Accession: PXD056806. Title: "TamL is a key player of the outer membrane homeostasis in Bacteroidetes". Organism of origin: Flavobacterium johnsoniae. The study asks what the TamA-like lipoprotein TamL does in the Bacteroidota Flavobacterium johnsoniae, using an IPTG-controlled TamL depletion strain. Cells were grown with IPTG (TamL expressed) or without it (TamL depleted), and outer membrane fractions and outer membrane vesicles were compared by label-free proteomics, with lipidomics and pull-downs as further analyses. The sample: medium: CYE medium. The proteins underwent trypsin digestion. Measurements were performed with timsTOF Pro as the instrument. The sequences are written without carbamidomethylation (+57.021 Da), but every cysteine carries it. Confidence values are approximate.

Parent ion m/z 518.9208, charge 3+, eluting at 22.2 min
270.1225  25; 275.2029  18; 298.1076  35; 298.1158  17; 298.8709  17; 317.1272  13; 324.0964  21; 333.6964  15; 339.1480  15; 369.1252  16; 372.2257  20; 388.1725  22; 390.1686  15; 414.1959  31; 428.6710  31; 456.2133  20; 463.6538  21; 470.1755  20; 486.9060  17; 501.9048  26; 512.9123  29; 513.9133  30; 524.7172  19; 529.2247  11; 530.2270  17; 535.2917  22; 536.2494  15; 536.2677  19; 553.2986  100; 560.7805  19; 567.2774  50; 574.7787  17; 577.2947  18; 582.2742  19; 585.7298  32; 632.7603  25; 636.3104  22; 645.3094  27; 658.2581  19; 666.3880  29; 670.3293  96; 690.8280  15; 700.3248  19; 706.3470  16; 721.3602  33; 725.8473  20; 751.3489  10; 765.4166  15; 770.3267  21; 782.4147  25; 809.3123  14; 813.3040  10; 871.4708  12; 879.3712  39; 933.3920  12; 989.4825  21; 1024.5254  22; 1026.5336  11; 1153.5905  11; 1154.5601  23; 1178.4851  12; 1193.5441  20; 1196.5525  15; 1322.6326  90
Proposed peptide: NTWEDKDLYDKK
Probability correct: 99%
Other contenders: none close
Mods: none
Monoisotopic mass: 1553.7362 Da
Error: +2.8 ppm
Share of listed intensity explained: 32%
Cleavages seen: 6 of 11
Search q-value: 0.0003
Precursor neutral mass: 1553.741 Da
Ion assignments:
275.2029,y(2)
333.6964,y(5)(2+)
372.2257,y(3)-H2O
512.9123,p-H2O(3+)
535.2917,y(4)-H2O
536.2677,y(4)-NH3
553.2986,y(4)
577.2947,y(9)(2+)
666.3880,y(5)
670.3293,y(10)(2+)
1024.5254,y(8)
1153.5905,y(9)
1322.6326,y(10)-NH3